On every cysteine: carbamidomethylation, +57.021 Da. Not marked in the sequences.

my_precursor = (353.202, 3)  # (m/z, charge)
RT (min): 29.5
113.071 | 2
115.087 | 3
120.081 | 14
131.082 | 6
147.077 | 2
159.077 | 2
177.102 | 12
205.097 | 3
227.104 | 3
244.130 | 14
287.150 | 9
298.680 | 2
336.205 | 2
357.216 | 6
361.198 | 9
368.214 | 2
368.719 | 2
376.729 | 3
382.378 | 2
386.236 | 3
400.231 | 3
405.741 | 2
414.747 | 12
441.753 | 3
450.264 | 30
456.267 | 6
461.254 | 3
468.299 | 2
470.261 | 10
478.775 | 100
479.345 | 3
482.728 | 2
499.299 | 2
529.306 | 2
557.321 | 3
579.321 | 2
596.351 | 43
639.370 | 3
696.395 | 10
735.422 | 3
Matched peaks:
m/z 120.081: immonium F
m/z 131.082: a2
m/z 147.077: y1
m/z 159.077: b2
m/z 177.102: int. GF-CO
m/z 205.097: int. GF
m/z 227.104: y2-NH3
m/z 244.130: y2
m/z 298.680: y5 2+
m/z 361.198: int. GFR
m/z 368.214: y6-NH3 2+
m/z 376.729: y6 2+
m/z 400.231: y3
m/z 441.753: y7-NH3 2+
m/z 450.264: y7 2+
m/z 456.267: b8 2+
m/z 470.261: y8-NH3 2+
m/z 478.775: y8 2+
m/z 499.299: y4
m/z 579.321: y5-NH3
m/z 596.351: y5
m/z 735.422: y6-NH3
ID: TGFRPVRPQ
Reliability: 0.99
Modifications: none
Backbone bonds with an ion: 8 of 8
Measured neutral mass: 1056.584 Da
Stretches of unproven order: none

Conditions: Organism: Homo sapiens. Fragmentation mode: HCD.